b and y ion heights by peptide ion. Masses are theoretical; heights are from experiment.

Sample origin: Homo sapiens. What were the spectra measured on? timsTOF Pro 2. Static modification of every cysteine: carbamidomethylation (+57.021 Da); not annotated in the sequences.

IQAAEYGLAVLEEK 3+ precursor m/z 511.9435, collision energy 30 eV
276.155: I = 62 y2+, 313.187: I = 56 b3+, 384.224: I = 64 b4+, 513.267: I = 100 b5+,
518.282: I = 77 y4+, 617.350: I = 83 y5+, 688.388: I = 75 y6+, 733.352: I = 50 b7+,
801.472: I = 46 y7+, 846.436: I = 38 b8+, 858.493: I = 28 y8+, 1016.541: I = 74 b10+,
1021.556: I = 49 y9+

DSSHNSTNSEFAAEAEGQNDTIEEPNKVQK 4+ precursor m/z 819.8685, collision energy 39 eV
465.681: I = 79 b9++, 530.202: I = 42 b10++, 603.737: I = 49 b11++, 639.255: I = 25 b12++,
674.774: I = 63 b13++, 713.430: I = 26 y6+, 771.892: I = 24 y13++, 800.402: I = 100 y14++,
843.323: I = 41 b8+, 864.924: I = 77 y15++, 900.442: I = 53 y16++, 964.963: I = 54 y17++,
971.516: I = 24 y8+, 1000.482: I = 51 y18++, 1059.397: I = 47 b10+, 1185.647: I = 43 y10+,
1206.466: I = 48 b11+, 1277.503: I = 17 b12+, 1348.540: I = 22 b13+

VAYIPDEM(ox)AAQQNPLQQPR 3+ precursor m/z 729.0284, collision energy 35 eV
272.172: I = 52 y2+, 334.176: I = 100 b3+, 369.716: I = 52 y6++, 400.230: I = 41 y3+,
447.260: I = 51 b4+, 528.289: I = 51 y4+, 641.373: I = 68 y5+, 659.340: I = 43 b6+,
738.426: I = 70 y6+, 788.383: I = 22 b7+, 821.386: I = 37 y14++, 852.469: I = 31 y7+,
869.912: I = 81 y15++, 926.455: I = 45 y16++, 980.527: I = 40 y8+, 1006.455: I = 27 b9+,
1108.586: I = 38 y9+, 1179.623: I = 32 y10+, 1205.551: I = 37 b11+, 1447.652: I = 30 b13+

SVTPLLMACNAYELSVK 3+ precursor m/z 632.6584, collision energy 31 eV
288.155: I = 88 b3+, 333.213: I = 63 y3+, 446.297: I = 65 y4+, 575.340: I = 82 y5+,
611.376: I = 69 b6+, 738.403: I = 74 y6+, 742.417: I = 51 b7+, 804.910: I = 100 y14++,
809.440: I = 68 y7+, 855.434: I = 87 y15++, 923.483: I = 49 y8+, 1158.565: I = 72 b11+,
1285.592: I = 62 y11+

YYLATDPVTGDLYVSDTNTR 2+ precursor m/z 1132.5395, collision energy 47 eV
390.210: I = 49 y3+, 440.218: I = 51 b3+, 511.255: I = 43 b4+, 606.284: I = 39 y5+,
612.303: I = 33 b5+, 693.316: I = 55 y6+, 727.330: I = 100 b6+, 792.385: I = 39 y7+,
923.451: I = 40 b8+, 955.448: I = 32 y8+, 1068.532: I = 14 y9+, 1183.559: I = 22 y10+,
1341.628: I = 27 y12+, 1440.697: I = 24 y13+, 1537.749: I = 21 y14+, 1658.795: I = 21 b15+

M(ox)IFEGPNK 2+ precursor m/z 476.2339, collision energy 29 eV
358.208: I = 79 y3+, 408.195: I = 21 b3+, 415.230: I = 33 y4+, 544.273: I = 15 y5+,
691.341: I = 100 y6+, 804.425: I = 24 y7+, 805.355: I = 53 b7+

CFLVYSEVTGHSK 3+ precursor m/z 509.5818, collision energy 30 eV
421.190: I = 32 b3+, 428.225: I = 25 y4+, 520.259: I = 35 b4+, 529.273: I = 100 y5+,
553.777: I = 16 y10++, 610.320: I = 21 y11++, 628.341: I = 37 y6+, 683.322: I = 13 b5+,
757.384: I = 11 y7+, 844.416: I = 33 y8+, 1007.479: I = 18 y9+

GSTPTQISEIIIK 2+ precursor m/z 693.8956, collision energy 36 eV
260.197: I = 56 y2+, 486.365: I = 48 y4+, 572.267: I = 45 b6+, 615.408: I = 36 y5+,
702.440: I = 100 y6+, 815.524: I = 48 y7+, 943.582: I = 30 y8+, 1014.510: I = 65 b10+,
1044.630: I = 25 y9+, 1141.683: I = 3 y10+, 1242.730: I = 41 y11+

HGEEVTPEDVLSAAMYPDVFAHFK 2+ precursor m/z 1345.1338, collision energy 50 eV
502.277: I = 88 y4+, 649.346: I = 100 y5+, 653.289: I = 85 b6+, 748.414: I = 100 y6+,
960.494: I = 50 y8+, 1695.856: I = 61 y15+

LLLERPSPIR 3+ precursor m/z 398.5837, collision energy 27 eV
227.175: I = 15 b2+, 340.259: I = 32 b3+, 385.256: I = 28 y3+, 427.746: I = 24 y7++,
472.288: I = 19 y4+, 484.288: I = 100 y8++, 510.316: I = 15 b9++, 540.830: I = 65 y9++,
569.341: I = 52 y5+, 725.442: I = 16 y6+

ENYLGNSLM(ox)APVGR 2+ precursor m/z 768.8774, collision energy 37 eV
244.093: I = 60 b2+, 407.156: I = 75 b3+, 428.262: I = 78 y4+, 499.299: I = 43 y5+,
520.240: I = 59 b4+, 577.262: I = 47 b5+, 646.334: I = 88 y6+, 691.305: I = 49 b6+,
759.418: I = 36 y7+, 778.337: I = 38 b7+, 846.450: I = 83 y8+, 891.421: I = 31 b8+,
960.493: I = 100 y9+, 1017.515: I = 90 y10+, 1038.456: I = 26 b9+, 1109.493: I = 46 b10+,
1130.599: I = 37 y11+, 1293.662: I = 25 y12+

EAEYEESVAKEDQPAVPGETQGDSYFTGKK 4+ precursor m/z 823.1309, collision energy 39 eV
330.130: I = 77 b3+, 332.229: I = 65 y3+, 433.277: I = 100 y4+, 493.193: I = 97 b4+,
580.345: I = 81 y5+, 616.301: I = 77 y11++, 622.235: I = 65 b5+, 633.280: I = 63 b11++,
709.333: I = 54 y13++, 743.409: I = 55 y6+, 751.278: I = 75 b6+, 754.823: I = 59 b13++,
757.860: I = 69 y14++, 807.394: I = 42 y15++, 830.441: I = 28 y7+, 838.310: I = 31 b7+,
891.439: I = 69 y17++, 945.468: I = 35 y8+, 955.468: I = 18 y18++, 1002.489: I = 67 y9+,
1130.548: I = 22 y10+, 1136.511: I = 46 b10+, 1173.024: I = 64 b22++, 1231.595: I = 57 y11+,
1514.712: I = 26 y14+